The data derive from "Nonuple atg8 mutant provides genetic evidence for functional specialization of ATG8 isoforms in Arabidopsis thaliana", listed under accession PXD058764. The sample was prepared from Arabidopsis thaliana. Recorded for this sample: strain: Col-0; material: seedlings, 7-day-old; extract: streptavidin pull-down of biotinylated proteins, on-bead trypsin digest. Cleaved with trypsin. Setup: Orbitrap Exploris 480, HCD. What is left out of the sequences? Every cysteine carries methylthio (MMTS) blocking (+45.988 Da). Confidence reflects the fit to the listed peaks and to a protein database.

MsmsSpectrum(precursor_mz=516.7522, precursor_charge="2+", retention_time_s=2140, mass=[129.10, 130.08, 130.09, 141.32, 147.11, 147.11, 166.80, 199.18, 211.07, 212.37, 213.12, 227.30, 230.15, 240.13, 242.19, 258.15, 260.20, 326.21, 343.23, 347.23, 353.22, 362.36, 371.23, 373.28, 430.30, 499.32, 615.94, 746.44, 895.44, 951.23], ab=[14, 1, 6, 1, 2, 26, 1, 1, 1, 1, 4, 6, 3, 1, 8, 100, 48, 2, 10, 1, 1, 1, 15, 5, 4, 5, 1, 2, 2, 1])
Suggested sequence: HCVNSVSLK 99%
Monoisotopic mass: 1031.4892 Da
Precursor error: +0.6 ppm
Share of listed intensity explained: 39%
Bond coverage: 5 of 8
Observed mass: 1031.490 Da
Assigned peaks: 129.10: y1-H2O, 130.09: y1-NH3, 147.11: y1, 242.19: y2-H2O, 260.20: y2, 347.23: y3, 746.44: y7, 895.44: y8